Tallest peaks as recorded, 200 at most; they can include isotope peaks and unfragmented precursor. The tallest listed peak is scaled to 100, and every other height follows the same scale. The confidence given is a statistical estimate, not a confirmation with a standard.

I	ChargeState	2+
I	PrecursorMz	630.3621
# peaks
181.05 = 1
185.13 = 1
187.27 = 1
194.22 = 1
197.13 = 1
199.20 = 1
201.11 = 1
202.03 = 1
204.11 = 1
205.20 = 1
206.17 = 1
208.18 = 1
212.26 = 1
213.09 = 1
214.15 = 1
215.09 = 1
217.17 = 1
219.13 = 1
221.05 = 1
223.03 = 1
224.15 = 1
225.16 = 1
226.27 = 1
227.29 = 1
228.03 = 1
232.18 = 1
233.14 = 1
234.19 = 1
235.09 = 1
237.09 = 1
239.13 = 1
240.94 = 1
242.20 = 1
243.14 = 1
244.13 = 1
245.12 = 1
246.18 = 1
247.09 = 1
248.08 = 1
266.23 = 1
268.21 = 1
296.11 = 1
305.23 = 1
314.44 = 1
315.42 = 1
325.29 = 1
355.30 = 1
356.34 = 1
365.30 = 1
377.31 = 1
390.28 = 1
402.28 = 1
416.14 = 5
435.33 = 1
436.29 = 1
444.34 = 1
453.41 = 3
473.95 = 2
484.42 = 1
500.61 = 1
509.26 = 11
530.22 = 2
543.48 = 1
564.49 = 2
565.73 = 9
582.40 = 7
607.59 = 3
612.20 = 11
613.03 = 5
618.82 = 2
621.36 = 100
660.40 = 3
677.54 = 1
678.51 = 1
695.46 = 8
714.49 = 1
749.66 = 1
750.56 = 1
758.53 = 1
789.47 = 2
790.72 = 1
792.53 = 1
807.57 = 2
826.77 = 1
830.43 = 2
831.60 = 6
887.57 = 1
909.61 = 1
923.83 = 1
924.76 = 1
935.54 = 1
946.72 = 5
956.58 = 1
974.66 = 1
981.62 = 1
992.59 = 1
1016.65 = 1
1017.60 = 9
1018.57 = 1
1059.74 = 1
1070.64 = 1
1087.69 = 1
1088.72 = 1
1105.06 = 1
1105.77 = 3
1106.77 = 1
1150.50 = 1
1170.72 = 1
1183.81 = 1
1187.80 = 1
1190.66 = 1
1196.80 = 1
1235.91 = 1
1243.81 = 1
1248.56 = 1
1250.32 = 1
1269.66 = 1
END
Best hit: EIADK(+8.01)IEQGIK(+8.01) - firm, 99%
PTMs: a heavy SILAC label on K5 and a heavy SILAC label on K11
Theoretical neutral mass: 1258.7104 Da
Mass error: -0.6 ppm
Share of listed intensity explained: 69%
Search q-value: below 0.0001
From protein: ATP-dependent 6-phosphofructokinase (pfkA, A6QHN3)
Protein positions: 202-212
Neutral mass: 1258.710 Da
Interpreted peaks: 453.41 y4, 509.26 y9²⁺, 564.49 y5-H2O, 565.73 y10²⁺, 582.40 y5, 621.36 prec-H2O²⁺, 660.40 b6-H2O, 695.46 y6, 789.47 b7-H2O, 807.57 b7, 831.60 y7, 946.72 y8, 1017.60 y9, 1018.57 y9 isotope, 1105.77 b10, 1106.77 b10 isotope

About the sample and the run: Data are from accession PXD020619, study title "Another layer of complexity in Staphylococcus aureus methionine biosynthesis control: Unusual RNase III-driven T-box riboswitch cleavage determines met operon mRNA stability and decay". Origin (species): Staphylococcus aureus subsp. aureus str. Newman. Protein cleavage by trypsin. Fragments were measured at unit resolution, so match them within 0.5 m/z.